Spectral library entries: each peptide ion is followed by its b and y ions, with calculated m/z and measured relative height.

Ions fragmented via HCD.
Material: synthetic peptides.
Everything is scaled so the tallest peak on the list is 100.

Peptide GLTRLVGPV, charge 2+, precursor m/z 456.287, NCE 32
118.086 3 y_1
171.113 6 b_2
215.139 58 y_2
272.160 29 y_3
371.229 2 y_4
397.748 2 b_8^2
428.262 18 b_4
541.346 20 b_5
640.414 51 y_6
697.436 100 b_7
741.462 54 y_7

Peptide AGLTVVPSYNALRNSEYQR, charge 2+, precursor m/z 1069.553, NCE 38
175.119 86 y_1
242.150 48 b_3
303.178 8 y_2
343.198 100 b_4
442.266 56 b_5
466.241 64 y_3
541.334 8 b_6
595.283 6 y_4
682.315 18 y_5
796.358 33 y_6
799.390 64 y_13^2
848.924 23 y_14^2
898.458 11 y_15^2
948.982 9 y_16^2
1005.524 9 y_17^2
1597.772 18 y_13

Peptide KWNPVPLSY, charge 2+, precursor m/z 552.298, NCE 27
182.081 47 y_1
269.113 70 y_2
313.176 10 b_5^2
315.182 2 b_2
361.703 13 b_6^2
382.197 3 y_3
418.245 2 b_7^2
429.224 15 b_3
461.761 4 b_8^2
479.250 85 y_4
526.277 3 b_4
625.346 100 b_5
675.371 8 y_6
722.398 2 b_6
789.414 1 y_7
835.482 70 b_7
922.515 42 b_8

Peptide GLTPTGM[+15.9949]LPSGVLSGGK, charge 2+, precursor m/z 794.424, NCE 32
147.113 4 y_1
171.113 31 b_2
204.134 5 y_2
261.156 12 y_3
272.160 11 b_3
348.188 24 y_4
401.227 2 y_9^2
457.769 1 y_10^2
461.272 19 y_5
560.340 3 y_6
610.321 4 y_13^2
658.848 78 y_14^2
674.318 1 b_7
704.394 7 y_8
709.371 14 y_15^2
787.402 2 b_8
801.446 100 y_9
914.531 21 y_10
1061.566 5 y_11
1118.587 17 y_12
1219.635 9 y_13
1316.688 15 y_14

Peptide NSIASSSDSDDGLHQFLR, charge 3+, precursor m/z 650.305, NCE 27
175.119 6 y_1
202.082 17 b_2
288.203 2 y_2
315.166 22 b_3
386.203 9 b_4
435.271 4 y_3
493.264 2 y_8^2
563.330 5 y_4
594.294 8 y_10^2
647.299 2 b_7
651.807 5 y_11^2
695.323 16 y_12^2
700.389 8 y_5
738.839 27 y_13^2
782.355 53 y_14^2
817.874 100 y_15^2
870.494 6 y_7
874.416 28 y_16^2
985.521 5 y_8
1100.548 4 y_9
1187.580 2 y_10

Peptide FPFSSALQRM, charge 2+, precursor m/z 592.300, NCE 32
245.128 38 b_2
306.159 3 y_2
392.197 3 b_3
434.218 8 y_3
518.766 48 y_9^2
547.302 12 y_4
618.339 15 y_5
705.371 32 y_6
792.403 96 y_7
939.472 100 y_8
1036.524 16 y_9

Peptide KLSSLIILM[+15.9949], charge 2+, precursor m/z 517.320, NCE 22
166.053 100 y_1
242.186 2 b_2
279.137 91 y_2
329.218 3 b_3
378.255 5 b_7^2
392.221 32 y_3
416.250 2 b_4
434.797 6 b_8^2
505.305 13 y_4
529.334 14 b_5
618.390 2 y_5
642.419 46 b_6
705.422 1 y_6
755.503 86 b_7
792.454 2 y_7
868.587 89 b_8

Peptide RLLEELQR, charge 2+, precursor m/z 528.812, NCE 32
175.119 86 y_1
270.192 4 b_2
303.178 5 y_2
383.277 10 b_3
416.262 42 y_3
512.319 40 b_4
545.304 36 y_4
641.362 100 b_5
674.347 21 y_5
754.446 66 b_6
787.431 52 y_6
882.504 72 b_7
900.515 76 y_7

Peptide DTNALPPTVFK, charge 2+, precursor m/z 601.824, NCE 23
147.113 3 y_1
217.082 4 b_2
294.181 2 y_2
331.125 8 b_3
402.162 40 b_4
493.787 1 y_9^2
515.246 19 b_5
591.350 1 y_5
688.403 100 y_6
801.487 19 y_7
872.524 7 y_8
986.567 5 y_9